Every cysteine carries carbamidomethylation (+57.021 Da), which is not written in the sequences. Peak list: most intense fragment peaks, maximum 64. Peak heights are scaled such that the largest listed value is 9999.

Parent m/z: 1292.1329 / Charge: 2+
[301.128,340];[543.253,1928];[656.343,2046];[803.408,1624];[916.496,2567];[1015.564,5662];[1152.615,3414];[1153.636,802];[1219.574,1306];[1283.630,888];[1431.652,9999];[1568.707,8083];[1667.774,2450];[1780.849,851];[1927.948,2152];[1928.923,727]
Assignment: HYEIIFLVHPDQSEQVGGMVER, probability 90%
Modifications: none
Formula: C115H175N31O35S
Calculated mass: 2582.2588 Da
Intensity explained: 97%
Protein's organism: Pseudomonas putida
Order not shown by the fragments: H1-Y2, E3-I4, P10-D11, Q12-R22
Matched peaks: y13 1431.65 | y14 1568.71 | b8 1015.56 | b9 1152.62 | b7 916.50 | y15 1667.77 | y17 1927.95 | b5 656.34 | b4 543.25 | b6 803.41 | y11 1219.57 | precursor-NH3^2+ 1283.63 | y16 1780.85 | b2 301.13

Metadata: The material is from Pseudomonas putida KT2440. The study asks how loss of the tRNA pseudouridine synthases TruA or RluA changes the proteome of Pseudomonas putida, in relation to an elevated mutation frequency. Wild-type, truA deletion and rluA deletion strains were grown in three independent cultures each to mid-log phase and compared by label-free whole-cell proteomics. Sample details: strain: PaW85 (KT2440 isogenic); material: whole cells; genotype: truA deletion; medium: M9 glucose + casamino acids; time: mid-log phase. Enzymatic digestion was performed using trypsin. Run on LTQ Orbitrap XL.